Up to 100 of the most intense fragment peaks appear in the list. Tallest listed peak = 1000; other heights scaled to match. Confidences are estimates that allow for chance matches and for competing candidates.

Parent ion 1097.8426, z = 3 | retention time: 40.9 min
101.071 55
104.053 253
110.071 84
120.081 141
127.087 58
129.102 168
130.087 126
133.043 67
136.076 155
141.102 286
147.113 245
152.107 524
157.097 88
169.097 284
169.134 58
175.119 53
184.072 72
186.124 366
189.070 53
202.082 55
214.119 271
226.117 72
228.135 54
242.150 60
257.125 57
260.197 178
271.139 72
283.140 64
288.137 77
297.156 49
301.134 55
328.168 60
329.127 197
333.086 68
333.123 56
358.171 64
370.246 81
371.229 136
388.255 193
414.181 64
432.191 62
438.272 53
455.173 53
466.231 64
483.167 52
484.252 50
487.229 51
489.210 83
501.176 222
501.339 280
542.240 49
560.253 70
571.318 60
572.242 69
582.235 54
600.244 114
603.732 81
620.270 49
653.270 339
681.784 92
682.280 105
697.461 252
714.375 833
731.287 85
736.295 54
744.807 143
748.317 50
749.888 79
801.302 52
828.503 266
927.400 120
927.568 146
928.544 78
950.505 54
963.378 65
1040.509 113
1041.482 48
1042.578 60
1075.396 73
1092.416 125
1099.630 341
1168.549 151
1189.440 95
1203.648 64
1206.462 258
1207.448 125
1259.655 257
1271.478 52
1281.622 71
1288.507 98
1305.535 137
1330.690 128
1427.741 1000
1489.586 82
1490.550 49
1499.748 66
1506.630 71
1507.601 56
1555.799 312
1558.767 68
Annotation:
1427.74,y12+
714.38,y12++
186.12,a2+
1099.63,y9+
1555.80,y14+
141.10,int AP-CO
169.10,int AP
501.34,y4+
214.12,b2+
828.50,y6+
1206.46,b11+
1259.66,y10+
104.05,immonium M
697.46,y5+
147.11,y1+
501.18,int PAC[Carbamidomethyl]GD
329.13,int PAC[Carbamidomethyl]
388.26,y3+
260.20,y2+
129.10,y1-H2O+
927.57,y7+
120.08,immonium F
1305.54,b12+
371.23,y3-NH3+
1330.69,y11+
130.09,y1-NH3+
1092.42,b10+
600.24,int PAC[Carbamidomethyl]GDV
1288.51,b12-NH3+
1189.44,b11-NH3+
157.10,int VG
1489.59,b15-NH3+
370.25,y3-H2O+
749.89,y13++
288.14,int GMV
1075.40,b10-NH3+
226.12,int GAP
184.07,int GSG-H2O
271.14,b3+
1506.63,b15+
333.09,int C[Carbamidomethyl]GD
133.04,immonium C(cam)
963.38,b9+
358.17,b4+
328.17,int MK[Crotonyl]
242.15,int LQ
333.12,int GSGM
202.08,int GSG
101.07,immonium Q
228.14,int VGA
438.27,int K[Crotonyl]LQ
189.07,int GM
487.23,b5-H2O+
297.16,int GAPA
620.27,b6+
Proposed peptide: NVGSFDNNDENVGSGMVGAPAC[Carbamidomethyl]GDVMK[Crotonyl]LQIK, probability 99%
Mods: carbamidomethylation on C22 and crotonylation on K27; Error: +1.6 ppm; Taxon: Escherichia coli; Stretches of unproven order: N1-V2, F5-D6, N7-D9, G13-G15, M16-V17, G23-D24

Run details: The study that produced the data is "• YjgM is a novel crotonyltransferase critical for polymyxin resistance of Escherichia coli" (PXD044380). The biological source of the sample is Escherichia coli. Whole-cell protein digested with trypsin; crotonyl-lysine peptides enriched with anti-crotonyl resin; nanoLC on a 15 cm C18 column with a 40 min gradient; NSI Q Exactive Plus MS/MS. Sample details: material: whole-cell protein; genotype: wild type; extract: crotonyl-lysine peptide enrichment. Digest: trypsin. Precursor fragmentation: HCD.